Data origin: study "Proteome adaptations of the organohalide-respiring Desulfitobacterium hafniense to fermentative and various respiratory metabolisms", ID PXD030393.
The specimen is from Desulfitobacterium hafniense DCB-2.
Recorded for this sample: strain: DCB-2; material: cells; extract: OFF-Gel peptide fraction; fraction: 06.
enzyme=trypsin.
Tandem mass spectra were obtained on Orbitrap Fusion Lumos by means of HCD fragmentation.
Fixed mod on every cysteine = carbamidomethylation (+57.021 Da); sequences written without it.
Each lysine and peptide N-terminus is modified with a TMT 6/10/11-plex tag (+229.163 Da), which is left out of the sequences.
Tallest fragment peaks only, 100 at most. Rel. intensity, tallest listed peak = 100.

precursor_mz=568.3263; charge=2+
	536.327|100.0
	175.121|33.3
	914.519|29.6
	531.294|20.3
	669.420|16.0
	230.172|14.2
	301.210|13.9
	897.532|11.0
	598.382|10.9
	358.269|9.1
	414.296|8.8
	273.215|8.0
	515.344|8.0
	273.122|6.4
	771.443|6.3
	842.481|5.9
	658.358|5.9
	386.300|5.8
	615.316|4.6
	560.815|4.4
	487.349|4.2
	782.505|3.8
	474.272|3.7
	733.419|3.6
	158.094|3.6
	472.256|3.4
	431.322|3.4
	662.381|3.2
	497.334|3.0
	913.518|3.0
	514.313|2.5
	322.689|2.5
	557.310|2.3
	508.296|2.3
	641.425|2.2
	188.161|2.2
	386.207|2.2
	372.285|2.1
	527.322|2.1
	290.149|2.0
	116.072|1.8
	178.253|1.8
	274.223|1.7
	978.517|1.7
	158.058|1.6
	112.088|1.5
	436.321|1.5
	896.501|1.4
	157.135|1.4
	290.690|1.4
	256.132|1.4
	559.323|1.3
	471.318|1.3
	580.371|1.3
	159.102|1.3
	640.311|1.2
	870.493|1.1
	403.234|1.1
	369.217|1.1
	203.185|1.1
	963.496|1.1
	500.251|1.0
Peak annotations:
175.121: y1
290.149: y2
403.234: y3
474.272: y4
301.210: b1
414.296: b2
515.344: b3
662.381: b4
733.419: b5
158.094: y1-17
273.122: y2-17
386.207: y3-17
557.310: y5-64
658.358: y6-64
771.443: y7-64
497.334: b3-18
598.382: b4-64
669.420: b5-64
782.505: b6-64
897.532: b7-64
273.215: a1
386.300: a2
487.349: a3
536.327: precursor-64^2
559.323: precursor-18^2
112.088: imm R-17
230.172: tag ion
Potential peptides:
#1 AITM(+15.99)AIDR, probability 99%
PTMs: oxidation on M4
Elemental formula: C45[13C]4H87N12[15N]O15S
Monoisotopic mass: 1134.6270 Da
Precursor error: +9.7 ppm
Species: Desulfitobacterium hafniense